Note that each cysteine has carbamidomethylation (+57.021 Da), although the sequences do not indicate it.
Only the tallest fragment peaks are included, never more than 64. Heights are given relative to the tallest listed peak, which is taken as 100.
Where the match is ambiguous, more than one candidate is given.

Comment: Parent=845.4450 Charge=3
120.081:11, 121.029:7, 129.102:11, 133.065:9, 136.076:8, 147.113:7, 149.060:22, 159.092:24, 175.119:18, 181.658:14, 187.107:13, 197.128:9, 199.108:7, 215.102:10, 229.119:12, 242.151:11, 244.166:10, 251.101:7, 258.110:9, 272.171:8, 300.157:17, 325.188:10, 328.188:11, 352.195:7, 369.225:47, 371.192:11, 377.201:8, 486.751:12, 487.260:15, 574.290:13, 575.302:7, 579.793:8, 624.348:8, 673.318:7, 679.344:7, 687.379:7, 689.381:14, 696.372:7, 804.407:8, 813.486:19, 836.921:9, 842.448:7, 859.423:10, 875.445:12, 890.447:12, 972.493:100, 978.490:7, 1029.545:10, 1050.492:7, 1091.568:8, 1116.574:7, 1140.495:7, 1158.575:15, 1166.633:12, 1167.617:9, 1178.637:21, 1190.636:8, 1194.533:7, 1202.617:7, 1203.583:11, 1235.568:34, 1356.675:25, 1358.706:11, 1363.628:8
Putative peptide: LDAALAKPAAQQPTWPADQALAMR [probable]
PTMs: none | Molecular formula: C112H180N32O33S | Theoretical neutral mass: 2533.3111 Da | Precursor error: +0.8 ppm | Matched intensity: 36% | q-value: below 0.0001
Marked peaks:
159.09 → Imm-W
175.12 → y1
229.12 → b2
258.11 → internal DAA
300.16 → b3
371.19 → b4
377.20 → y3
486.75 → y9^2+
579.79 → y10^2+
689.38 → y6
804.41 → y7
875.45 → y8
972.49 → y9
1158.58 → y10
1202.62 → y23-NH3^2+
1356.68 → y12
Likely interfering peptide: DVLQGQCTFSWPPR [z=2] - b2 215.10, y2 272.17, b3 328.19, y3 369.23, y8 1050.49, y10 1235.57, y11 1363.63

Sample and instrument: Source organism: Mycobacterium tuberculosis H37Rv. The protease here was trypsin. What were the spectra measured on? Orbitrap Eclipse.